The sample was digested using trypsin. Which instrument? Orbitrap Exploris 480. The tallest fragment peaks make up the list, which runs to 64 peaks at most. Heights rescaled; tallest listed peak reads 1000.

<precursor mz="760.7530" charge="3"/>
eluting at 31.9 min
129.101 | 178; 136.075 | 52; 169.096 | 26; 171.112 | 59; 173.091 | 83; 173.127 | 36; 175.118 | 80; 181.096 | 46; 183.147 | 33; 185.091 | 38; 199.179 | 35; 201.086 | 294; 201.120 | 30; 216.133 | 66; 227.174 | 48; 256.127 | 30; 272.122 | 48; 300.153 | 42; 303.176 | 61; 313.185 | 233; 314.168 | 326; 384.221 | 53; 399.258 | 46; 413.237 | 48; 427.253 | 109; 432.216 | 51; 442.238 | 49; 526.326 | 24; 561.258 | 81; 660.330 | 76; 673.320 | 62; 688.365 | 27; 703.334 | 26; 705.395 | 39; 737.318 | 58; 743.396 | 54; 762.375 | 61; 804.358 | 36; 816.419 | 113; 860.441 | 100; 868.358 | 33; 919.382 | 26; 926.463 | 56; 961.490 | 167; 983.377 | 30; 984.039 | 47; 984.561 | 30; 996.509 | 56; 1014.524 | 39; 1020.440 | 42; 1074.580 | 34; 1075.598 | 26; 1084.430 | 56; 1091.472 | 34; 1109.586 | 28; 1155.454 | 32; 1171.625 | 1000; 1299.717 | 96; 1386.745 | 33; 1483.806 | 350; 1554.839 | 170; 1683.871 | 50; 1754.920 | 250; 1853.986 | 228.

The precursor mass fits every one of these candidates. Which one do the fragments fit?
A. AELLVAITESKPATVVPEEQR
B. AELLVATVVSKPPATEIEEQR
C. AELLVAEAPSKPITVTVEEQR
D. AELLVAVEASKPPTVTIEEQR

Which one? C, AELLVAEAPSKPITVTVEEQR.

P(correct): 0.99
Annotation: y1 = 175.118, y2 = 303.176, y3 = 432.216, y4 = 561.258, y5 = 660.330, y7 = 860.441, y8 = 961.490, y9 = 1074.580, y10 = 1171.625, y11 = 1299.717, y12 = 1386.745, y13 = 1483.806, y14 = 1554.839, y15 = 1683.871, y16 = 1754.920, y17 = 1853.986, y18++ = 984.039, b2 = 201.086, b3 = 314.168, b4 = 427.253, a2 = 173.091, a4 = 399.258, int AP = 169.096, int VA = 171.112, int TV-CO = 173.127, int PS = 185.091, int LL-CO = 199.179, int TV = 201.120, int SK = 216.133, int LL = 227.174, int APS = 256.127, int AEA = 272.122, int VAE = 300.153, int PSK = 313.185, int APSK = 384.221, int LVAE = 413.237
Likely interfering peptide: IPSAVGYQPTLATDMGTM(ox)QER/3 at m/z 761.36, with b7 = 688.365, y6 = 737.318, b8 = 816.419, y7 = 868.358, b10 = 1014.524, y9 = 1084.430